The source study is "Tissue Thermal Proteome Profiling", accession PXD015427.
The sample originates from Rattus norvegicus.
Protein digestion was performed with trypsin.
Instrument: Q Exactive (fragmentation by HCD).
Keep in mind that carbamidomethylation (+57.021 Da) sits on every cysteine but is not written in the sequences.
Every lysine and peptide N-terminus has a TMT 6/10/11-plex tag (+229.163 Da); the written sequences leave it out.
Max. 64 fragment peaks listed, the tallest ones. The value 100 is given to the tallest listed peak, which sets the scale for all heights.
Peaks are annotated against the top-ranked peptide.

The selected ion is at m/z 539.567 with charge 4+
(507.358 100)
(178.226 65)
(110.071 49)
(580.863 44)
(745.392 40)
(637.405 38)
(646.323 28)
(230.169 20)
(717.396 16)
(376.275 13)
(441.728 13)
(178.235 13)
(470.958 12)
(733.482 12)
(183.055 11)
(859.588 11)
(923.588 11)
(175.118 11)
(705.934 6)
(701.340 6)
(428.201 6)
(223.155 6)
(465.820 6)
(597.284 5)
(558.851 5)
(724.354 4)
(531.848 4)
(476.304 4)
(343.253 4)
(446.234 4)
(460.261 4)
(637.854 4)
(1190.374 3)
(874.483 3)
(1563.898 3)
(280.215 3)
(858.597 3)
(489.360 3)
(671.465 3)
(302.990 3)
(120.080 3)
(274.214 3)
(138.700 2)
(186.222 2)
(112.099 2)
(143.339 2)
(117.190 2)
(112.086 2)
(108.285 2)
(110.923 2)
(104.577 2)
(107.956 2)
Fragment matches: 175.12 [y1+], 859.59 [y5+], 465.82 [y6++], 580.86 [y8++], 637.41 [y9++], 705.93 [y10++], 470.96 [y10+++], 460.26 [b2+], 646.32 [b4+], 745.39 [b5+], 441.73 [b6++], 717.40 [a5+], 110.07 [imm. H], 112.09 [imm. R-NH3], 230.17 [cleaved tag]
Proposed peptide: TEEGVHITEALITKR - near certain, 99%
PTMs: only the fixed ones; Molecular formula: C89[13C]8H165N23[15N]2O29; Explained intensity: 48%; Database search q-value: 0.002; Species: Rattus norvegicus; Observed mass: 2154.239 Da; Stretches of unproven order: T1-E2, E3-G4, T8-E9, L11-K14